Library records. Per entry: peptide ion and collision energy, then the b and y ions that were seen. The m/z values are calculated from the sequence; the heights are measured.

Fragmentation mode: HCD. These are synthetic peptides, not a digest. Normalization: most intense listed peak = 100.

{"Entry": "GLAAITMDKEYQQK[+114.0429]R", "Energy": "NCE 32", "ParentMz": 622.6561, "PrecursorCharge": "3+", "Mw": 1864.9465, "mz": [171.113, 175.119, 242.150, 313.187, 417.257, 545.315, 547.291, 604.805, 661.326, 670.325, 673.374, 720.849, 777.391, 812.909, 836.437, 848.428, 965.480, 1093.575, 1208.602, 1339.642, 1440.690], "intensity": [44, 11, 58, 26, 7, 15, 18, 21, 3, 31, 19, 100, 54, 41, 33, 55, 38, 17, 20, 9, 5], "assignment": ["b2", "y1", "b3", "b4", "y2", "y3", "y7 2+", "y8 2+", "b12 2+", "y9 2+", "y4", "y10 2+", "y11 2+", "y12 2+", "y5", "y13 2+", "y6", "y7", "y8", "y9", "y10"]}

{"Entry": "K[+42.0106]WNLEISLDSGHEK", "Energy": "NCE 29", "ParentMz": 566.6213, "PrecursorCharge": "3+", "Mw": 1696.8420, "mz": [147.113, 276.155, 279.138, 336.651, 357.192, 393.193, 413.214, 413.727, 436.709, 457.243, 470.236, 471.235, 493.251, 557.268, 584.319, 671.336, 672.295, 713.362, 785.379, 826.446, 872.411, 913.478, 985.495, 1114.537], "intensity": [7, 6, 8, 3, 32, 14, 5, 1, 19, 10, 11, 26, 3, 41, 46, 6, 100, 72, 46, 10, 81, 6, 25, 5], "assignment": ["y1", "y2", "y5 2+", "y6 2+", "b2", "y7 2+", "y3", "b6 2+", "y8 2+", "b7 2+", "y4", "b3", "y9 2+", "y5", "b4", "y12 2+", "y6", "b5", "y7", "b6", "y8", "b7", "y9", "y10"]}

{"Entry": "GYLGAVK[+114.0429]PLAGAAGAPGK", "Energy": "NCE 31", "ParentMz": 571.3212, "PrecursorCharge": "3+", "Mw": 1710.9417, "mz": [147.113, 204.134, 221.092, 250.645, 301.187, 334.176, 372.224, 391.198, 429.246, 455.261, 462.235, 500.283, 561.303, 571.320, 576.330, 625.864, 628.341, 661.383, 689.894, 699.378, 706.388, 746.436, 803.441, 812.462, 909.515, 1013.578, 1151.653], "intensity": [5, 4, 41, 3, 62, 10, 5, 4, 23, 11, 6, 27, 4, 32, 42, 6, 37, 3, 8, 28, 5, 6, 7, 9, 100, 3, 5], "assignment": ["y1", "y2", "b2", "y6 2+", "y3", "b3", "y4", "b4", "y5", "y11 2+", "b5", "y6", "b6", "y7", "y12 2+", "y13 2+", "y8", "y14 2+", "y15 2+", "y9", "b15 2+", "y16 2+", "b7", "y10", "y11", "b9", "y12"]}

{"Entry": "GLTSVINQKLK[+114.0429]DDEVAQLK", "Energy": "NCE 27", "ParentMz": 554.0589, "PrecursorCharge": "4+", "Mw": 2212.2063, "mz": [147.113, 171.113, 260.197, 272.160, 279.684, 388.255, 459.293, 548.297, 558.361, 580.301, 585.992, 619.014, 636.843, 648.025, 681.708, 685.388, 687.404, 700.891, 764.920, 802.430, 813.446, 821.942, 828.434, 878.484, 917.457, 928.018, 971.534, 1272.679], "intensity": [7, 38, 11, 9, 2, 4, 44, 8, 30, 19, 26, 15, 10, 17, 42, 5, 11, 22, 18, 13, 16, 95, 3, 100, 19, 28, 5, 4], "assignment": ["y1", "b2", "y2", "b3", "y5 2+", "y3", "y4", "y13 3+", "y5", "y9 2+", "y14 3+", "y15 3+", "y10 2+", "y16 3+", "y17 3+", "b7", "y6", "y11 2+", "y12 2+", "y7", "b8", "y13 2+", "b14 2+", "y14 2+", "y8", "y15 2+", "y16 2+", "y10"]}

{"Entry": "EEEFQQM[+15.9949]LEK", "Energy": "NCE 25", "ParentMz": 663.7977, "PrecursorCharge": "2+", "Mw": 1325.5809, "mz": [147.113, 259.092, 276.155, 388.135, 389.239, 396.700, 470.234, 534.755, 535.203, 536.275, 599.276, 664.333, 791.321, 792.392, 938.356, 939.460, 1068.503, 1180.483], "intensity": [37, 36, 25, 22, 25, 10, 42, 16, 4, 43, 3, 100, 4, 93, 4, 81, 62, 5], "assignment": ["y1", "b2", "y2", "b3", "y3", "y6 2+", "y7 2+", "y8 2+", "b4", "y4", "y9 2+", "y5", "b6", "y6", "b7", "y7", "y8", "b9"]}